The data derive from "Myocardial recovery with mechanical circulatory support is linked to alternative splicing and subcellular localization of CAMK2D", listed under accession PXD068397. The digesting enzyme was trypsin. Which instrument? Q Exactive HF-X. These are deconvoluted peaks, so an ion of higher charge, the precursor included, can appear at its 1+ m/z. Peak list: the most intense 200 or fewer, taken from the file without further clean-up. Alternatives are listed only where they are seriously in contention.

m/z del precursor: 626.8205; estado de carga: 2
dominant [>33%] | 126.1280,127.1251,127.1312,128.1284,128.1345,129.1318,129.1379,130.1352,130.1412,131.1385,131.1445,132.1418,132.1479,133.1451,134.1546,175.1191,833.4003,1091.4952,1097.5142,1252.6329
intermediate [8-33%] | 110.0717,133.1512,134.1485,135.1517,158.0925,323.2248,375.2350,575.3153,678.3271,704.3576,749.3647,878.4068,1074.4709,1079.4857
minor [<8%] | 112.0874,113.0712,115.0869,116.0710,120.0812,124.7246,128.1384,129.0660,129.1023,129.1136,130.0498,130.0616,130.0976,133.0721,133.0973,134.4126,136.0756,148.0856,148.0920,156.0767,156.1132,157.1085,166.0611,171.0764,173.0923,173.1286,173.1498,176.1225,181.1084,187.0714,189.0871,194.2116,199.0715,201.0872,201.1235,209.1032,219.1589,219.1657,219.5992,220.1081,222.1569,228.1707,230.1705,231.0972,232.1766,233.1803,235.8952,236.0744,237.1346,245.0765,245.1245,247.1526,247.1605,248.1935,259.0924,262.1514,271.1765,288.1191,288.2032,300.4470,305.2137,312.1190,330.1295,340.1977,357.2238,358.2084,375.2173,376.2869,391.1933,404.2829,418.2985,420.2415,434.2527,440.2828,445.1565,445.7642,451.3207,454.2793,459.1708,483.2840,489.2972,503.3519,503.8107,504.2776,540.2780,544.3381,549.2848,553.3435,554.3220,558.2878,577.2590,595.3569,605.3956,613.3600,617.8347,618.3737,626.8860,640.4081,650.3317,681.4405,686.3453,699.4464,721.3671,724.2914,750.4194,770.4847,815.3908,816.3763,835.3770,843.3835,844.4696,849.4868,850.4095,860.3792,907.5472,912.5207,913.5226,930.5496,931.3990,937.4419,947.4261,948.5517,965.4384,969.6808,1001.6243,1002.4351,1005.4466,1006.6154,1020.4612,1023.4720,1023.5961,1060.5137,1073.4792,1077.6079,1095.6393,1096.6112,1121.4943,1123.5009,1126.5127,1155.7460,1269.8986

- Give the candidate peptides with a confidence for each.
  (tmtpro)-DEEAESLR
Assignment confidence: very high
Runners-up: none close

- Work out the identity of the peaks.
  - y1, 175.1191
- y2, 288.2032
- y3, 375.2350
- y4, 504.2776
- y5, 575.3153
- y6, 704.3576
- y7, 833.4003
- b1, 420.2415
- b2, 549.2848
- b3, 678.3271
- b4, 749.3647
- b5, 878.4068
- b6, 965.4384
- y1-H2O, 157.1085
- y1-NH3, 158.0925
- y2-NH3, 271.1765
- y3-H2O, 357.2238
- y3-NH3, 358.2084
- y5-NH3, 558.2878
- y6-H2O, 686.3453
- y7-H2O, 815.3908
- y7-NH3, 816.3763
- b6-H2O, 947.4261
- b7-H2O, 1060.5137
- a3, 650.3317
- a4, 721.3671
- a5, 850.4095
- a6, 937.4419
- precursor, 1252.6329
- internal AES, 288.1191
- internal EEA-H2O, 312.1190
- internal EEA, 330.1295
- internal EEAE, 459.1708
- imm. R-NH3, 112.0874
- imm. R, 129.1136
- tag ion, 305.2137
- reporter, 126.1280
- reporter, 127.1251
- reporter, 127.1312
- reporter, 128.1284
- reporter, 128.1345
- reporter, 128.1384
- reporter, 129.1318
- reporter, 129.1379
- reporter, 130.1352
- reporter, 130.1412
- reporter, 131.1385
- reporter, 131.1445
- reporter, 132.1418
- reporter, 132.1479
- reporter, 133.1451
- reporter, 133.1512
- reporter, 134.1485
- reporter, 134.1546
- reporter, 135.1517
- y1 isotope, 176.1225

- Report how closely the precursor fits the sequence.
  From the calculated m/z, 626.8207, an error of -0.2 ppm follows.

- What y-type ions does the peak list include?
  y1, y2, y3, y4, y5, y6 and y7.

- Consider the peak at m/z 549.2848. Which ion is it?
  At m/z 549.2848 the ion is b2, which denotes the first 2 residues (DE), charge 1+.

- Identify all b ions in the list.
  b1, b2, b3, b4, b5 and b6.